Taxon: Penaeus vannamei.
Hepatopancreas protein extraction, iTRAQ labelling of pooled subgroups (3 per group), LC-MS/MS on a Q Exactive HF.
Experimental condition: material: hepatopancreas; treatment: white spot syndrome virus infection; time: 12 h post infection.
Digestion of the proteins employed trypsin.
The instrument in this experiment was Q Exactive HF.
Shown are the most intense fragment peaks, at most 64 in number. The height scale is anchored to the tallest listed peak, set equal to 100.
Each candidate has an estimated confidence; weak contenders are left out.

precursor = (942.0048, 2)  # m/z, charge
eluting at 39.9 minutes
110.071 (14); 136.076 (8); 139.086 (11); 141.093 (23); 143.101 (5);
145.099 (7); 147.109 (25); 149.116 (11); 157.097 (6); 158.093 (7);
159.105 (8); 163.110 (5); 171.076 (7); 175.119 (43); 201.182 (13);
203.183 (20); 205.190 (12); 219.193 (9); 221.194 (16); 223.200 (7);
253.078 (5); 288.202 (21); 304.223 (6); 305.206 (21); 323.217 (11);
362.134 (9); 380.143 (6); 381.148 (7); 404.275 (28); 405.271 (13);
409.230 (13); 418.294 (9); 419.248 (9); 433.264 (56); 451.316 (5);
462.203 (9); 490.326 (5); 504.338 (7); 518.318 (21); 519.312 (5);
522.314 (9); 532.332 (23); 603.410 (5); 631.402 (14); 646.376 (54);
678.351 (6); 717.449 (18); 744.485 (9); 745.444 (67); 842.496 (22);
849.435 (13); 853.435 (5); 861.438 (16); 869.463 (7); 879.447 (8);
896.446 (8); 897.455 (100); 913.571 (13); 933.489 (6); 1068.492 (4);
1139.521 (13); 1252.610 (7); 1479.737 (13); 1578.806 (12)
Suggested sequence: [+304.2054]-VNLIAQC[+57.0215]EELPHR (very high, 99%)
Modifications: an iTRAQ 8-plex tag on the N-terminus and carbamidomethylation on C7
Calculated monoisotopic mass: 1882.0038 Da
Share of listed intensity explained: 23%
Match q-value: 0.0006
Neutral mass: 1881.995 Da
Fragment matches:
  175.12 y1+ +R
  409.23 y3+ +PH
  522.31 y4+ +L
  1068.49 y8+
  1139.52 y9+ +A
  1252.61 y10+ +I
  1479.74 y12+ +NL
  404.28 b1+ +[+304.2054]-V
  518.32 b2+ +N
  631.40 b3+ +L
  744.49 b4+ +I
  158.09 y1-NH3+
  462.20 y7-NH3++
  490.33 a2+
  603.41 a3+
  933.49 precursor-NH3++
  110.07 immonium H